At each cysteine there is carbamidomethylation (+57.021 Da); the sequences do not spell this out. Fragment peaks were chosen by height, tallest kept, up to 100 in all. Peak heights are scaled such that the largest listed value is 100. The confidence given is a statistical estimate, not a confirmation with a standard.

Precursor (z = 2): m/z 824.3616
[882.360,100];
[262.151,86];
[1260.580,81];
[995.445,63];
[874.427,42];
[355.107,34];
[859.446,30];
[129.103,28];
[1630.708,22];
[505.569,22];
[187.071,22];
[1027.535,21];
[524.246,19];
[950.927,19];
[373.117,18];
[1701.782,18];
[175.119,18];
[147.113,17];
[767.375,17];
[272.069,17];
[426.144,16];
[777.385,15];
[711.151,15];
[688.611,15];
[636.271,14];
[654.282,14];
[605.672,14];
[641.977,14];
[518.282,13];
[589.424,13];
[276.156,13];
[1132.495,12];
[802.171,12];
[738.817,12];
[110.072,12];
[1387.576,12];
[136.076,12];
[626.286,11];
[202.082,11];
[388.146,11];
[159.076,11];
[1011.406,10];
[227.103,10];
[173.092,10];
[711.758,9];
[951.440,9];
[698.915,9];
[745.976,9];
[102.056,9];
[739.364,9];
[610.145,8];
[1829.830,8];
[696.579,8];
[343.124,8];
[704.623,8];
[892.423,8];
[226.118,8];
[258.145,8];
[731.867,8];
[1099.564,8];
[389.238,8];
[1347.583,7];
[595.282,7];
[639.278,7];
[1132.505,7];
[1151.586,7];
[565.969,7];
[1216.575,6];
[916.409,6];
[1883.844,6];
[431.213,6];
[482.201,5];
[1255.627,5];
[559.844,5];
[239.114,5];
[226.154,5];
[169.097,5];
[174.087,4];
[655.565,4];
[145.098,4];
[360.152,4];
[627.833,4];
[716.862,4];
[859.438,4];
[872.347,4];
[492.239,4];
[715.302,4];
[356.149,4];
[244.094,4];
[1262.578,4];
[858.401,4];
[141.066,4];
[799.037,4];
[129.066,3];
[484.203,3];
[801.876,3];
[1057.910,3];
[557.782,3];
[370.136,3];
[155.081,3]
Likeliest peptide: GENSPEEQCVEIEK, confident
Mods: only the fixed ones
Calculated monoisotopic mass: 1646.7094 Da
Precursor error: -0.4 ppm
Backbone bonds with an ion: 7 of 13
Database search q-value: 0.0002
Protein's organism: Trypanosoma brucei
Precursor neutral mass: 1646.709 Da
Stretches of unproven order: G1-E2, N3-S4, P5-Q8, C9-V10
Marked peaks: 102.056 (immonium E); 129.103 (y1-18); 147.113 (y1); 159.076 (a2); 187.071 (b2); 258.145 (y2-18); 276.156 (y2); 360.152 (a4); 370.136 (b4-18); 388.146 (b4); 389.238 (y3); 518.282 (y4); 777.385 (y6); 1260.580 (y10)

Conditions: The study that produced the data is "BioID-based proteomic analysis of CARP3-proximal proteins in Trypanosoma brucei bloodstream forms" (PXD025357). The origin of the sample is Trypanosoma brucei. Recorded for this sample: material: cells; time: bloodstream form. The peptides result from digestion with trypsin. Instrument used: Q Exactive. Processing: isotope clusters collapsed and converted to charge 1; other peaks left as measured.